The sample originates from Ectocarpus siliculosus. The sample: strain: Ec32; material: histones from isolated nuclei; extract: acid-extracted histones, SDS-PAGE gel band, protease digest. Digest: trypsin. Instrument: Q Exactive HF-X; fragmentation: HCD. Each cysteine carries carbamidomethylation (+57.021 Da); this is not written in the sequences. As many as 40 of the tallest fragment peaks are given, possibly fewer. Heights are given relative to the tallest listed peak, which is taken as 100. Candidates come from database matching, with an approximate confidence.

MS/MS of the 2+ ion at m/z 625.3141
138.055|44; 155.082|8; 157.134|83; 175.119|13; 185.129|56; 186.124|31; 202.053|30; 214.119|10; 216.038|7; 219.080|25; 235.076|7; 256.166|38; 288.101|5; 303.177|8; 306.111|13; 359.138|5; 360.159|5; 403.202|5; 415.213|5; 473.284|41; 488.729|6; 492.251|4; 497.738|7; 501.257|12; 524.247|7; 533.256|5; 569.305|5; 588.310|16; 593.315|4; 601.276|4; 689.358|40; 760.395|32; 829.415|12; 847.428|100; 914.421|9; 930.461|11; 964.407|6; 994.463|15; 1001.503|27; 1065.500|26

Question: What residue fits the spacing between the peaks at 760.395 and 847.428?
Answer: The gap amounts to 87.033; the matching residue is serine (S) at residue mass 87.032.

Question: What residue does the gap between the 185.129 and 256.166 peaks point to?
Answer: Between the peaks lies a gap of 71.037, matching alanine (A), for which the residue mass is 71.037.

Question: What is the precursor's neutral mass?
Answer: 1248.614 Da, where the mass equals 2 times (m/z − 1.00728).

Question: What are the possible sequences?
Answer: AIAM[Oxidation]SATDGLQR
Probability: 99%

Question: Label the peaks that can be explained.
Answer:
847.428	y8
157.134	a2
185.129	b2
473.284	y4
689.358	y6
256.166	b3
760.395	y7
1001.503	y10-CH4SO
1065.500	y10
219.080	int(AM[Oxidation])
588.310	y5
994.463	y9
306.111	int(AM[Oxidation]S)
175.119	y1
829.415	y8-H2O
501.257	y10-CH4SO(2+)
930.461	y9-CH4SO
303.177	y2
497.738	y9(2+)
524.247	y10-H2O(2+)
235.076	int(M[Oxidation]S)
488.729	y9-H2O(2+)
415.213	y8-H2O(2+)
403.202	b4
288.101	int(AM[Oxidation]S-H2O)
533.256	y10(2+)
593.315	precursor-CH4SO(2+)

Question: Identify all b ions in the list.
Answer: b2, b3 and b4.